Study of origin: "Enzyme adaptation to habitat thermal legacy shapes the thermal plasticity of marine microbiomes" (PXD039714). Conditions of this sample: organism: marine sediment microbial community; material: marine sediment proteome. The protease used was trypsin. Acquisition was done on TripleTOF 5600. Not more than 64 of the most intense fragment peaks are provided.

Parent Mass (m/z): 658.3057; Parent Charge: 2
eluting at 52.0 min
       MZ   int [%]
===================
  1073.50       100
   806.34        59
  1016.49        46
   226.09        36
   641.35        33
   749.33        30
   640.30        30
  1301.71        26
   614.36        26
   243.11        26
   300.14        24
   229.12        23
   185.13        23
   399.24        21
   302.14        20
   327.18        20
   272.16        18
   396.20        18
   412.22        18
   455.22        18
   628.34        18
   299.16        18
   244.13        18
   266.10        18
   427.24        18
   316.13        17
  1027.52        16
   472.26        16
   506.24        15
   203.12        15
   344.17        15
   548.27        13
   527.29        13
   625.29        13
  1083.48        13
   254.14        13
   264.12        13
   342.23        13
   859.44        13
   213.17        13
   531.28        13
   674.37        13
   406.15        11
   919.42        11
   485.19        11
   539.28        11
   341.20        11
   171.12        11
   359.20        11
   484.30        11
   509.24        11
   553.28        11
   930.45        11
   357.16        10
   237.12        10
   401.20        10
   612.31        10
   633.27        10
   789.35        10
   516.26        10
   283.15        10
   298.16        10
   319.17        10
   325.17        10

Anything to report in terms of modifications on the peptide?
No, nothing to report.

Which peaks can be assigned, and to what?
1073.50 = y10 | 806.34 = y7 | 1016.49 = y9 | 749.33 = y6 | 243.11 = b2 | 506.24 = y4 | 919.42 = y8

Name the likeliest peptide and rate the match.
NQGPLGNEEMAR (99%)

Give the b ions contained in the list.
b2.

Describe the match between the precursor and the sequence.
The expected m/z is 658.3066, making the error -1.4 ppm.

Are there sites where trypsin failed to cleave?
None present.

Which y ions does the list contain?
y4, y6, y7, y8, y9 and y10.